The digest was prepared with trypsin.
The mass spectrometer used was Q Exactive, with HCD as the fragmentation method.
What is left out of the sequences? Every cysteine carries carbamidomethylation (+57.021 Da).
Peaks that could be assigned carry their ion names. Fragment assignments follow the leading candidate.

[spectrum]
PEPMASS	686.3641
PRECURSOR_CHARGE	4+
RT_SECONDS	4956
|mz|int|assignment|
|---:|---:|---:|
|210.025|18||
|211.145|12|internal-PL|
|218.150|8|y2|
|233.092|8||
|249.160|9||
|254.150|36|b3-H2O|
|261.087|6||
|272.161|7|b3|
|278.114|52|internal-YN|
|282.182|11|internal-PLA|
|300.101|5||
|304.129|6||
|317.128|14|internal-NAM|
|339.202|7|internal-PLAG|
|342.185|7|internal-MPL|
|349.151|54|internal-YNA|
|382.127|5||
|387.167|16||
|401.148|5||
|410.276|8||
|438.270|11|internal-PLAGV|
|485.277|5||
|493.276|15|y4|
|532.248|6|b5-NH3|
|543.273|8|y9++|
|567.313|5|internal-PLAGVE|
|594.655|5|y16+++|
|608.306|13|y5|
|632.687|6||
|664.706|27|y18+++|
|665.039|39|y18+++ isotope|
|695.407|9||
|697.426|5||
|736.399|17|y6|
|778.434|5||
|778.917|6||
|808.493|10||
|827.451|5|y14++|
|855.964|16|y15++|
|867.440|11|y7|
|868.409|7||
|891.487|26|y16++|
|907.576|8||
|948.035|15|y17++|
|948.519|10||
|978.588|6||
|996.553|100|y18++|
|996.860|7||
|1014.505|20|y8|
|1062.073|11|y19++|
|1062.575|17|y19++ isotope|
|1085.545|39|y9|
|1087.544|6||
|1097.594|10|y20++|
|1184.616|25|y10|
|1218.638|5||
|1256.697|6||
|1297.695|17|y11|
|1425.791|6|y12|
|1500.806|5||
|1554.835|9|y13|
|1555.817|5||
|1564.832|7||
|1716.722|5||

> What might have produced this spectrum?
ASIYNAMPLAGVEKLVAFMKDFQAK (confidence 99%)

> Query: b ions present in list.
b3.

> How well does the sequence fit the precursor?
Taking 686.3644 as the calculated m/z, the error equals -0.4 ppm.